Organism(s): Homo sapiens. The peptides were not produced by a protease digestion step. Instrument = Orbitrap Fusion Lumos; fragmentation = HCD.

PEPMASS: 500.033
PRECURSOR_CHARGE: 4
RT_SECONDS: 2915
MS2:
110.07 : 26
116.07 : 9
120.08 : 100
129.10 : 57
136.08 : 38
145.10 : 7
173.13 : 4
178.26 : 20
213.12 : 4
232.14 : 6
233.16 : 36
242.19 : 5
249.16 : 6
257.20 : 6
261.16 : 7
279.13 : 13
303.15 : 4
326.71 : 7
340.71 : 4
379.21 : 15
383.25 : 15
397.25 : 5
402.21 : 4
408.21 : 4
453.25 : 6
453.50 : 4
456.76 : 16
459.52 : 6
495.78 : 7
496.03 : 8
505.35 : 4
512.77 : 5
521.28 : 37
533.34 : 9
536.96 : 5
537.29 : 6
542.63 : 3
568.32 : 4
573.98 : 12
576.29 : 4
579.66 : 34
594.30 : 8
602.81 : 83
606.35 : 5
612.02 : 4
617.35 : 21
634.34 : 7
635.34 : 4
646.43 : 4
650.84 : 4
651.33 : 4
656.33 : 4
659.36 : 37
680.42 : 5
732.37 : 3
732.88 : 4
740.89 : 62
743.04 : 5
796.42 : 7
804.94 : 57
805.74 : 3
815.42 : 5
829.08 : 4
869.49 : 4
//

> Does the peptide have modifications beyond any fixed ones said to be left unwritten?
No, none.

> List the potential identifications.
FLKKYLYEIARRHPY
Confidence: almost certain, 99%

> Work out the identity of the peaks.
279.13 (y2) | 456.76 (y7²⁺) | 521.28 (y8²⁺) | 602.81 (y9²⁺) | 402.21 (y9³⁺) | 659.36 (y10²⁺) | 740.89 (y11²⁺) | 804.94 (y12²⁺) | 536.96 (y12³⁺) | 579.66 (y13³⁺) | 617.35 (y14³⁺) | 261.16 (b2) | 680.42 (b5) | 340.71 (b5²⁺) | 397.25 (b6²⁺) | 512.77 (y8-NH3²⁺) | 594.30 (y9-NH3²⁺) | 650.84 (y10-NH3²⁺) | 732.37 (y11-NH3²⁺) | 796.42 (y12-NH3²⁺) | 233.16 (a2) | 495.78 (precursor-NH3⁴⁺) | 242.19 (internal LK) | 257.20 (internal KK) | 533.34 (internal LKKY) | 110.07 (immonium H) | 120.08 (immonium F) | 136.08 (immonium Y) | 496.03 (precursor-NH3⁴⁺ M+1) | 537.29 (y12³⁺ M+1) | 732.88 (y11-NH3²⁺ M+1)